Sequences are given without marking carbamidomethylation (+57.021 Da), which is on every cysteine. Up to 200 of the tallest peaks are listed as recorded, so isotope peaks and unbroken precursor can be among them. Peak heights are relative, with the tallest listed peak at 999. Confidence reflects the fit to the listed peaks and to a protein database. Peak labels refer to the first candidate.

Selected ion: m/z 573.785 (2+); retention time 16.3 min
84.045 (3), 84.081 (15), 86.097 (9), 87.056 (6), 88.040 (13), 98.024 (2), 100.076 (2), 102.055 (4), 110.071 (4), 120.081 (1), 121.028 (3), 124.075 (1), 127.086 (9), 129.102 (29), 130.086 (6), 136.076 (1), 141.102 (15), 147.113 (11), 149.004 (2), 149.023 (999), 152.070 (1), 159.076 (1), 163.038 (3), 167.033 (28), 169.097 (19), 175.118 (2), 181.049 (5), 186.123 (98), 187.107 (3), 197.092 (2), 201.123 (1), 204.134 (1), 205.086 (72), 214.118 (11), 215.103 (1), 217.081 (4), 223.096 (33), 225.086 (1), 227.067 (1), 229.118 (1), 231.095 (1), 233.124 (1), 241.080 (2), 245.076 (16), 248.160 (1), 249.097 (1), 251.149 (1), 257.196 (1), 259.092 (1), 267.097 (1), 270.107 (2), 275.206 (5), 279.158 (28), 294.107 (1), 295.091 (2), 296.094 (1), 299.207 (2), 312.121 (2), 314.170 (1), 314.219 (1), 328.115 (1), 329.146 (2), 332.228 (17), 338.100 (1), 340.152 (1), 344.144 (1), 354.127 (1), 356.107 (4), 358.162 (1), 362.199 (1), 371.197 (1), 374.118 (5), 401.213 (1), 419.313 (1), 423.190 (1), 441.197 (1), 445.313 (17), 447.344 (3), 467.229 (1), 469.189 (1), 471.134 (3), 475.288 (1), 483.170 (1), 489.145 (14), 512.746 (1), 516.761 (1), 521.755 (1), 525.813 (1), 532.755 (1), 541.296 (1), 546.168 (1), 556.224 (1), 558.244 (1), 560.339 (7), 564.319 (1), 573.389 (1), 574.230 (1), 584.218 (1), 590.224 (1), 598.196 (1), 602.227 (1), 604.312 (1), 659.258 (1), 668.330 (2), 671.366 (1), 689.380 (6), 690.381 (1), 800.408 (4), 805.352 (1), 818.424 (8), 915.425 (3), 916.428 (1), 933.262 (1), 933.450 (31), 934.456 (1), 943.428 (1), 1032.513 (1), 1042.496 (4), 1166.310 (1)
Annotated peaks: E-H2O immonium = 84.045 | K-NH3 immonium = 84.081 | L/I immonium = 86.097 | a1 = 87.056 | D immonium = 88.040 | E immonium = 102.055 | y1-H2O = 129.102 | y1-NH3 = 130.086 | y1 = 147.113 | a2 = 186.123 | b2-NH3 = 197.092 | b2 = 214.118 | y2-H2O = 257.196 | y2 = 275.206 | b3-NH3 = 312.121 | y3-H2O = 314.219 | b3 = 329.146 | y3 = 332.228 | y4 = 445.313 | y8^2+ = 467.229 | y9^2+ = 516.761 | y5 = 560.339 | y6-H2O = 671.366 | y6 = 689.380 | y6 iso1 = 690.381 | y7-H2O = 800.408 | y7 = 818.424 | y8 = 933.450 | y8 iso1 = 934.456 | y9 = 1032.513
Suggested sequence: NVDEEDIGKK
Probability: 90%
Chemical formula: C47H79N13O20
Explained intensity: 19%
Backbone bonds with an ion: 9 of 9
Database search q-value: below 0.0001
From protein: Succinate dehydrogenase [ubiquinone] iron-sulfur subunit, mitochondrial (A0A5K4EI03)
Residues: 123-132
Organism: Schistosoma mansoni

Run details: Sample from Schistosoma mansoni. Sample details: material: male posterior third (back end); time: adult, 45 days after mouse infection; sex: male. enzyme=trypsin.